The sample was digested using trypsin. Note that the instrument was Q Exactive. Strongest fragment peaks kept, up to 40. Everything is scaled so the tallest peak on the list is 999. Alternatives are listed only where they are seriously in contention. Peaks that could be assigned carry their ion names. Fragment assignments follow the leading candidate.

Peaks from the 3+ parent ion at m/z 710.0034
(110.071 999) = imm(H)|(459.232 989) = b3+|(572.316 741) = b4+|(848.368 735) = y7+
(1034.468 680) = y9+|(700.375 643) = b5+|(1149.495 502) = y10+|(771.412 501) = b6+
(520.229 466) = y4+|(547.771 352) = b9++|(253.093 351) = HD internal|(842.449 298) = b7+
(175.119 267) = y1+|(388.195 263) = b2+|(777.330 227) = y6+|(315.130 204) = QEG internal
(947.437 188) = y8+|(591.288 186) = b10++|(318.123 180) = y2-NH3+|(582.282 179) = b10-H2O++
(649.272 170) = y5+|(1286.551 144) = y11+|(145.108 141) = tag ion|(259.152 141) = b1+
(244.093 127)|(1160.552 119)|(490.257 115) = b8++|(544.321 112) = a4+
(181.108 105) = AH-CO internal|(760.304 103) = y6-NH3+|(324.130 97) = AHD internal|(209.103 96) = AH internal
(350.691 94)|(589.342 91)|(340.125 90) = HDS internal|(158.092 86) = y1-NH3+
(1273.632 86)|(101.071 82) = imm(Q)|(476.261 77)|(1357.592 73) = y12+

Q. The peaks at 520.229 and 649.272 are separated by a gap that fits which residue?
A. The gap amounts to 129.043; the matching residue is glutamate (E) at residue mass 129.043.

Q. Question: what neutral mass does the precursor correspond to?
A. That works out to 2126.988 Da: (m/z − 1.00728) × 3.

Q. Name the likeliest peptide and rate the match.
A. [iTRAQ4plex]-NEAIQAAHDSVAQEGQC[Carbamidomethyl]R (prob. 0.99)

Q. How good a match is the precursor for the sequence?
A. The m/z calculates to 710.0034, so the error is -0.1 ppm.

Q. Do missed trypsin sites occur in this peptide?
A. No.